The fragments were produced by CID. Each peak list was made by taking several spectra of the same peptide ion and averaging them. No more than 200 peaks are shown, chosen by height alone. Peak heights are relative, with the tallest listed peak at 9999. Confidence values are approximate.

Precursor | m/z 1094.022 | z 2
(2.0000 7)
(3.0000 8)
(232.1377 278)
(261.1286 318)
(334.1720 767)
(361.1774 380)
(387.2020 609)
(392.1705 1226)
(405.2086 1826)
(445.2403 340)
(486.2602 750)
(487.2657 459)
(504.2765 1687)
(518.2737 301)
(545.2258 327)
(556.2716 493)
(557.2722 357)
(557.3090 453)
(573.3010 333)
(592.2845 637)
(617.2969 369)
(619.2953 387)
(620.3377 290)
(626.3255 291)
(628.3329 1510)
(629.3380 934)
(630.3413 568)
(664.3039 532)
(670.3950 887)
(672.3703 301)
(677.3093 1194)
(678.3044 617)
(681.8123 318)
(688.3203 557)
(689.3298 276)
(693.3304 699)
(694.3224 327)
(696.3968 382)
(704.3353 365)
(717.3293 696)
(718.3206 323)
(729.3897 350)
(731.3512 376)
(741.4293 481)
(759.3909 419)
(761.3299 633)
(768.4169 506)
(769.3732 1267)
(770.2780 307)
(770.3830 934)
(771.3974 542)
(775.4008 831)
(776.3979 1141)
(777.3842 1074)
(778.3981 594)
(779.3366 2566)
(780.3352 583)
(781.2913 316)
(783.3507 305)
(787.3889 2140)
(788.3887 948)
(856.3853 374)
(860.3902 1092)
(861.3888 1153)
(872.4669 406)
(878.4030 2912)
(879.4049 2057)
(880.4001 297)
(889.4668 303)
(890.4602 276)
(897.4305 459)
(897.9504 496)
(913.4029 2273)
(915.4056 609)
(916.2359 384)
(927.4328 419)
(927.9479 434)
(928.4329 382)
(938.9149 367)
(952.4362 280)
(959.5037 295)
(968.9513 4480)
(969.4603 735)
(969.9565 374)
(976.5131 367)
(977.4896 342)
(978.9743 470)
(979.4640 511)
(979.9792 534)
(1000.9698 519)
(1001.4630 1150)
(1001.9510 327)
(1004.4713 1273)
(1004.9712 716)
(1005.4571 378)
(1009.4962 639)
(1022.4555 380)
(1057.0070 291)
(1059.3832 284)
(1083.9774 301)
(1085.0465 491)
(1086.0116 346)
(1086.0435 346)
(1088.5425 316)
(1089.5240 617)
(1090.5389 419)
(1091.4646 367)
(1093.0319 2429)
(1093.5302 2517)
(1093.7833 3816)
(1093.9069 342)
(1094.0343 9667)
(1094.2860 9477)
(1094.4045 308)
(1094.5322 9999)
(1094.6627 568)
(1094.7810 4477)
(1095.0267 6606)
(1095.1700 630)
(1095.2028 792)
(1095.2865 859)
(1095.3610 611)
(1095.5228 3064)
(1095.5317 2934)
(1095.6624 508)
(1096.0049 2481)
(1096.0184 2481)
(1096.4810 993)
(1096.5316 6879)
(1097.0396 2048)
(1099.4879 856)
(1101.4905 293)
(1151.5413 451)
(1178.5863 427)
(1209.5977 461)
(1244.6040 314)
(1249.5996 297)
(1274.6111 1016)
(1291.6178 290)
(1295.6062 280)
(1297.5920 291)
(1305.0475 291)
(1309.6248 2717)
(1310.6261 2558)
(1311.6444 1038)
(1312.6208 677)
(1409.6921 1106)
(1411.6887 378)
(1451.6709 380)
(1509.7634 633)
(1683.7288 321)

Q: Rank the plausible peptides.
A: SVFAVDC(cam)VPLWGYTSIC(cam)GR
Conf.: confident, 99%
Runners-up: none

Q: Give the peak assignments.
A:
| m/z | ion |
|---|---|
| 232.14 | y2 |
| 334.17 | b3 |
| 387.20 | b4-H2O |
| 392.17 | y3 |
| 405.21 | b4 |
| 486.26 | b5-H2O |
| 487.27 | b5-H2O+i |
| 504.28 | b5 |
| 592.28 | y5 |
| 617.30 | PLWGY internal |
| 619.30 | b6 |
| 693.33 | y6 |
| 694.32 | y6+i |
| 761.33 | b7-H2O |
| 779.34 | b7 |
| 780.34 | b7+i |
| 856.39 | y7 |
| 860.39 | b8-H2O |
| 861.39 | b8-H2O+i |
| 878.40 | b8 |
| 879.40 | b8+i |
| 880.40 | b8+2i |
| 913.40 | y8 |
| 927.43 | y16^2 |
| 927.95 | y16^2+i |
| 1000.97 | y17^2 |
| 1001.46 | y17^2+i |
| 1001.95 | y17^2+2i |
| 1088.54 | b10 |
| 1099.49 | y9 |
| 1274.61 | b11 |
| 1291.62 | y11-H2O |
| 1309.62 | y11 |
| 1310.63 | y11+i |
| 1311.64 | y11+2i |
| 1683.73 | y14 |

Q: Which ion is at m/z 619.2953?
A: The ion at m/z 619.2953 is b6, corresponding to the first 6 residues (SVFAVD), charge 1+.

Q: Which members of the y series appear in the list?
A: y2, y3, y5, y6, y7, y8, y9, y11, y14, y16 and y17.